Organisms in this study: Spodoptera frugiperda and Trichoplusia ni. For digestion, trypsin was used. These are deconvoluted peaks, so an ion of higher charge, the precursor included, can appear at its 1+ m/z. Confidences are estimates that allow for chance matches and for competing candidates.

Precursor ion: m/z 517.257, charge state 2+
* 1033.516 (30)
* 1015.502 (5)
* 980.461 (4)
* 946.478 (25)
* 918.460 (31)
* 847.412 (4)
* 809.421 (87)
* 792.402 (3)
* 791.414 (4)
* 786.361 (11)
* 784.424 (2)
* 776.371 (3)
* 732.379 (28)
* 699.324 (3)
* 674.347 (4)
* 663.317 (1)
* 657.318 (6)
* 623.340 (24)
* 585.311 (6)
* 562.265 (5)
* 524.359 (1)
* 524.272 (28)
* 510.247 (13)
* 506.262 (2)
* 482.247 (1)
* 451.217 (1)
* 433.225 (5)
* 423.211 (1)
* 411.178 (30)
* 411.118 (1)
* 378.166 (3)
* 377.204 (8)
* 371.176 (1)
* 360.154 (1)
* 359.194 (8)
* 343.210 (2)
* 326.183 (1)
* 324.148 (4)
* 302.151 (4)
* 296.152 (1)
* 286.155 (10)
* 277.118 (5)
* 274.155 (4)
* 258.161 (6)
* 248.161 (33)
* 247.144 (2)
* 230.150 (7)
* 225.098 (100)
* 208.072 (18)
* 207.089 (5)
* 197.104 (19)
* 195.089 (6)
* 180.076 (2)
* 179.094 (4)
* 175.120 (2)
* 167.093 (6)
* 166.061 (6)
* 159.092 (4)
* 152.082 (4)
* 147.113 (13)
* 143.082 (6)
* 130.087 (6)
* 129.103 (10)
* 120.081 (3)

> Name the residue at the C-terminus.
Lysine [K].

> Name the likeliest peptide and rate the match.
SHWVFETK
Reliability: 99%

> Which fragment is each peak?
147.113  y1
248.161  y2
377.204  y3
524.272  y4
623.340  y5
809.421  y6
946.478  y7
225.098  b2
411.178  b3
510.247  b4
657.318  b5
786.361  b6
129.103  y1-H2O
130.087  y1-NH3
230.150  y2-H2O
359.194  y3-H2O
506.262  y4-H2O
791.414  y6-H2O
207.089  b2-H2O
197.104  a2
1033.516  precursor
247.144  internal-VF
258.161  internal-WV-CO
277.118  internal-FE
286.155  internal-WV
296.152  internal-HW-CO
324.148  internal-HW
360.154  internal-FET-H2O
378.166  internal-FET
423.211  internal-HWV
433.225  internal-WVF
562.265  internal-WVFE
120.081  imm. F
159.092  imm. W

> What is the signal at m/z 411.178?
The signal at m/z 411.178 corresponds to b3, namely the first 3 residues (SHW), charge 1+.

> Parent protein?
Golgi apparatus membrane protein TVP23 homolog (LOC118272844, A0A9R0D9W7, Spodoptera frugiperda), residues 107 to 114; number of other genes with the same peptide: 2.

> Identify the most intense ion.
The signal at m/z 225.098 corresponds to b2, namely the first 2 residues (SH), charge 1+.